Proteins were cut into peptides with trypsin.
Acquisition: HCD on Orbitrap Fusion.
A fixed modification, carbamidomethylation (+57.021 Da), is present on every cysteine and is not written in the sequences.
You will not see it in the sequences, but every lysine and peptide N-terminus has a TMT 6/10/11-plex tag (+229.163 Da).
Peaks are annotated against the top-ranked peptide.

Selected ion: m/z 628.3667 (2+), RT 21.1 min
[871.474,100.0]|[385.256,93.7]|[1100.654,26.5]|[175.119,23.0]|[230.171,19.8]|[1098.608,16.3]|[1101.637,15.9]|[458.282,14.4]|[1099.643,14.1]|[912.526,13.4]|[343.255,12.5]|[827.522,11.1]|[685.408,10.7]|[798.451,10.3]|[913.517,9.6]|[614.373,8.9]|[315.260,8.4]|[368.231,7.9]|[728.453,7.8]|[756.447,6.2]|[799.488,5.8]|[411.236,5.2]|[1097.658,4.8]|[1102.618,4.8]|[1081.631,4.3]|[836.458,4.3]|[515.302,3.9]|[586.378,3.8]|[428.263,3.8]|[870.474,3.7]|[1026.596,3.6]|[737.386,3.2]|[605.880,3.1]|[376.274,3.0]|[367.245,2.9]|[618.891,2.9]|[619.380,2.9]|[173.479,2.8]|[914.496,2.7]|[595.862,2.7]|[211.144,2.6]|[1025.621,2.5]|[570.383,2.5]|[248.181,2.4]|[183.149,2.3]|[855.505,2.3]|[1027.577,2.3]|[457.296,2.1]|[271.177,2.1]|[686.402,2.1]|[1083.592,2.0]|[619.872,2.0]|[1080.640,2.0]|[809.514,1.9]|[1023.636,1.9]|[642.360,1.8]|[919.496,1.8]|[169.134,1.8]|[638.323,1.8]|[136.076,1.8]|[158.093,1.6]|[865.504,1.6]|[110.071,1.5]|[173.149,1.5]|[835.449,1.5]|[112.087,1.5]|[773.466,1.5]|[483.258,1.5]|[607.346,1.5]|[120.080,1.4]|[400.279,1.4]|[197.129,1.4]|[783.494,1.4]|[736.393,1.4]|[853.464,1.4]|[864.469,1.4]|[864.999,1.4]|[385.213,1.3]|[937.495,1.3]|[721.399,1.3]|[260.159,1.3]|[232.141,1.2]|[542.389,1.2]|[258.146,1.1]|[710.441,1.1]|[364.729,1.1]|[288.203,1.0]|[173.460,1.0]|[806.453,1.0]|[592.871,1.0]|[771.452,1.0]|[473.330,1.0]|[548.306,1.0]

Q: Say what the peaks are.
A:
ion	m/z
immonium R-NH3	112.087
y1-NH3	158.093
y1	175.119
internal PL-CO	183.149
internal PL	211.144
cleaved tag	230.171
y2-NH3	271.177
y2	288.203
a1	315.260
b1	343.255
y3-H2O	367.245
y3-NH3	368.231
y3	385.256
b2	458.282
y4-NH3	483.258
b3	515.302
a4	586.378
b4	614.373
y6	642.360
b5	685.408
a6	728.453
b6	756.447
y8	798.451
b7-H2O	853.464
b7	871.474

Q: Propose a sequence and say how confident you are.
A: LDGVAADPLR (confidence 0.99)

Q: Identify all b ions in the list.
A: b1, b2, b3, b4, b5, b6 and b7.

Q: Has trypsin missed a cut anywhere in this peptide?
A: No site was missed.

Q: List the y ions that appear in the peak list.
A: y1, y2, y3, y6 and y8.

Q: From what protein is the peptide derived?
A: Uncharacterized protein (CHLRE_10g439900v5, A0A2K3DAF7), residues 479 to 488.